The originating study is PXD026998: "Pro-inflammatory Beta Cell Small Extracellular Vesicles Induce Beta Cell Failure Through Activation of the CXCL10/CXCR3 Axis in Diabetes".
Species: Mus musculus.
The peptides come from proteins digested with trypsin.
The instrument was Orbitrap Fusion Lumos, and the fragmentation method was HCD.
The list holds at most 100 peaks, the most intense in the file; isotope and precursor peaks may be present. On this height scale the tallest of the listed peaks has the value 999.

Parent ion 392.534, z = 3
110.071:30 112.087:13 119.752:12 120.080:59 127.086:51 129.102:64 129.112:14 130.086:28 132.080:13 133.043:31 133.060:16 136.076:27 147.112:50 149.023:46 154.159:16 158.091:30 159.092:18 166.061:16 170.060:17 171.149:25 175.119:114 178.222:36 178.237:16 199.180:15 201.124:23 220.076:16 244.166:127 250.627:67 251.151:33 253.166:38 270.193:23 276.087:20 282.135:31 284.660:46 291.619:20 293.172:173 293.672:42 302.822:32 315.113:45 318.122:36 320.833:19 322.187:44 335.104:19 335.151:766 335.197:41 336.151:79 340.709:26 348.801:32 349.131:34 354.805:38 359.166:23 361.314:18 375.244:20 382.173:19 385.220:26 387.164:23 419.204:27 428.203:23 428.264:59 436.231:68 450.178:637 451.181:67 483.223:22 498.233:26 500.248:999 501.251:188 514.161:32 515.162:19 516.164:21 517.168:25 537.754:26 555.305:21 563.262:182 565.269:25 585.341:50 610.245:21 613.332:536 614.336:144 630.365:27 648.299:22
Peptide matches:
* LRDDLLDC(cam)R [99%]
Mods: carbamidomethylation on C8 | Elemental formula: C47H82N16O17S | Share of listed intensity explained: 69% | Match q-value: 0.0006 | Taxon: Mus musculus | Measured neutral mass: 1174.580 Da | Order taken from the database: L1-R2
Annotation: 112.09: immonium R-NH3; 127.09: b(2)-NH3 2+; 129.11: immonium R; 133.04: immonium C(cam); 158.09: y(1)-NH3; 175.12: y(1); 250.63: b(4) 2+; 253.17: b(2)-NH3; 270.19: b(2); 282.14: y(4) 2+; 318.12: y(2)-NH3; 335.15: y(2); 336.15: y(2) iso1; 385.22: b(3); 387.16: internal RDD; 450.18: y(3); 451.18: y(3) iso1; 483.22: b(4)-NH3; 500.25: b(4); 501.25: b(4) iso1; 563.26: y(4); 585.34: a(5); 613.33: b(5); 614.34: b(5) iso1